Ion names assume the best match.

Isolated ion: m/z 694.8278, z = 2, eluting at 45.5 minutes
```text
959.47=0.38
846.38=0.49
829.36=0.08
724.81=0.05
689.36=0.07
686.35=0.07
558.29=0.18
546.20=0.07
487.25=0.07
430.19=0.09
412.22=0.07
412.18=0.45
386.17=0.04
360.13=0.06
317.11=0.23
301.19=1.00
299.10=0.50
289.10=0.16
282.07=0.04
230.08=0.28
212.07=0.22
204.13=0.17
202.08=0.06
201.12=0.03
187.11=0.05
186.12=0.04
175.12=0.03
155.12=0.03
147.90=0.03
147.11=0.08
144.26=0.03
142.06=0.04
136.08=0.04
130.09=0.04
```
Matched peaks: 147.11 = y1 | 204.13 = y2 | 301.19 = y3 | 487.25 = y5 | 558.29 = y6 | 686.35 = y7 | 846.38 = y8 | 959.47 = y9 | 230.08 = b2 | 317.11 = b3 | 430.19 = b4 | 130.09 = y1-NH3 | 186.12 = y2-H2O | 187.11 = y2-NH3 | 412.22 = y4-H2O | 829.36 = y8-NH3 | 212.07 = b2-H2O | 299.10 = b3-H2O | 412.18 = b4-H2O | 202.08 = a2 | 201.12 = internal SL | 289.10 = internal C[Carbamidomethyl]Q | 360.13 = internal C[Carbamidomethyl]QA | 386.17 = internal QAGE
Top hit: [Carbamidomethyl]-DGSLIC[Carbamidomethyl]QAGEPGK, moderate

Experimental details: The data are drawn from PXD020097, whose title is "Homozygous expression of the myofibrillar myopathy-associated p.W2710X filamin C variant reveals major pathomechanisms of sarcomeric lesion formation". The origin of the sample is Mus musculus. The sample: material: soleus muscle fiber sarcoplasm, laser-microdissected; extract: tryptic digest. The proteins underwent trypsin digestion. Data acquired on Q Exactive.